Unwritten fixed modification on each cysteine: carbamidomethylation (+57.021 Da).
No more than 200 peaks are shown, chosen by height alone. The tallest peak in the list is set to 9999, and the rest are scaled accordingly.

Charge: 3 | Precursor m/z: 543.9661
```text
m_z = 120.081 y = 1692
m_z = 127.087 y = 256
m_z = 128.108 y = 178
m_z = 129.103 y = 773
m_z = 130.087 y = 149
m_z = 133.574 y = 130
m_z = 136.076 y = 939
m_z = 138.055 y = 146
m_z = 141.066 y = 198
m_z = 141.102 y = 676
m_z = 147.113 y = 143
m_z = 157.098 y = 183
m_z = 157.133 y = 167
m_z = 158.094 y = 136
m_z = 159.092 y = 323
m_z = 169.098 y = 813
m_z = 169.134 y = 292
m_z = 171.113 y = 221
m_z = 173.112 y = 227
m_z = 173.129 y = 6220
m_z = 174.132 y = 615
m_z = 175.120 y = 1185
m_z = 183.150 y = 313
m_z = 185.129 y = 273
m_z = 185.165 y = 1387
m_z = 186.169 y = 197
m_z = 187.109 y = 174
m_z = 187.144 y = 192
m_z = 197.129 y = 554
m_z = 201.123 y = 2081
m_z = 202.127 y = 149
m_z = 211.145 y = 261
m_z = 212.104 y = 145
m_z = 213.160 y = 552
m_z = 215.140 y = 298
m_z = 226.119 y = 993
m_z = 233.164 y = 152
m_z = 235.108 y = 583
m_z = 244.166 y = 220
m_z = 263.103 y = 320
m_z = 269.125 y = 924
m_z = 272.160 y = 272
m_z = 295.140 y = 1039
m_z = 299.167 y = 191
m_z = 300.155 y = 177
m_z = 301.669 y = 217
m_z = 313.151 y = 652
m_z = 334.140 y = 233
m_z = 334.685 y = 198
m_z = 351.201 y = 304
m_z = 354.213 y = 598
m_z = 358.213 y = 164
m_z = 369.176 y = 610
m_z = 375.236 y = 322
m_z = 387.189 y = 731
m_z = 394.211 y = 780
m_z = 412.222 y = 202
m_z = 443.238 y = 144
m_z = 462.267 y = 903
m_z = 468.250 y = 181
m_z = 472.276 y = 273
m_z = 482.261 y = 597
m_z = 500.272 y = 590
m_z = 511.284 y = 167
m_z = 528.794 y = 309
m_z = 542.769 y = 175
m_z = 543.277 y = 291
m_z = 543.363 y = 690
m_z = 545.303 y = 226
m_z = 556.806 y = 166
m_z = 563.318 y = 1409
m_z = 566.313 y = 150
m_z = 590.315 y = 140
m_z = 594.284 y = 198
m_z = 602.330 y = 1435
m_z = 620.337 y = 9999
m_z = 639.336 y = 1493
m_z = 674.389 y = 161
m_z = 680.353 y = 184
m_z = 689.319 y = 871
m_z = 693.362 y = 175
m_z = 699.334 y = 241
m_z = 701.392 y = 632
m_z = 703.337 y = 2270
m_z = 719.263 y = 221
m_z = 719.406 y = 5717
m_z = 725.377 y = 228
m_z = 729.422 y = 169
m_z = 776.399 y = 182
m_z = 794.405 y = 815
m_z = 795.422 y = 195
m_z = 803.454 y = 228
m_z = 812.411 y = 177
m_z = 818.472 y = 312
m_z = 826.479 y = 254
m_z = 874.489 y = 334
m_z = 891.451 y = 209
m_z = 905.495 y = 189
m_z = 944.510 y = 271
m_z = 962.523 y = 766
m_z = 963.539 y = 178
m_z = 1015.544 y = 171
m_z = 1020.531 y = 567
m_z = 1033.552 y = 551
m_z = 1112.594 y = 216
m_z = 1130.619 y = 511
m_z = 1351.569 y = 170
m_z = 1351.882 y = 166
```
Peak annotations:
y1 175.12
y3 375.24
y4 462.27
y5 563.32
y6 620.34
y7 719.41
y8 818.47
y9 905.50
y10 962.52
y11 1033.55
y12 1130.62
b2 201.12
b3 272.16
b4 387.19
b5 500.27
b8 725.38
b9 812.41
y1-17 158.09
y3-17 358.21
y6-18 602.33
y6-18^2 301.67
y7-18 701.39
y7-18^2 351.20
y10-18 944.51
y11-18 1015.54
y12-18 1112.59
y12-18^2 556.81
b4-18 369.18
b5-18 482.26
b9-18 794.41
a2 173.13
a3 244.17
a5 472.28
internal VG-28 129.10
internal PA-28 141.10
internal VG 157.10
internal IA-28 157.13
internal PA 169.10
internal LP-28 183.15
internal IA 185.13
internal SV 187.11
internal LP 211.15
internal PAG 226.12
internal IAD 300.16
internal PAGS 313.15
internal PAGSV 412.22
internal PAGSVV 511.28
a2 iso1 174.13
b2 iso1 202.13
Peptide call: SIADLPAGSVVGTSSIR
ID confidence: 0.99
Formula: C69H120N20O25
Calculated monoisotopic mass: 1628.8733 Da
Share of listed intensity explained: 65%
Bond coverage: 14 of 16
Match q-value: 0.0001
From protein: Porphobilinogen deaminase (BJF96_g6748, A0A2J8BZ59)
Protein positions: 135-151
Species: Verticillium dahliae

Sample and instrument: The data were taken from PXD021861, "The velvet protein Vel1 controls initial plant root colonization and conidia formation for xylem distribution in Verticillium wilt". Biological source: Verticillium dahliae JR2. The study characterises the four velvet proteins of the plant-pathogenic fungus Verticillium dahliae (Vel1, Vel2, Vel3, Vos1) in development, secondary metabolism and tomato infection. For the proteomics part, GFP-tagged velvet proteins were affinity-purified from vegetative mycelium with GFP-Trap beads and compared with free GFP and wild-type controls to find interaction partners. Digestion of the proteins employed trypsin. Source instrument: Q Exactive HF. These are deconvoluted peaks, so an ion of higher charge, the precursor included, can appear at its 1+ m/z.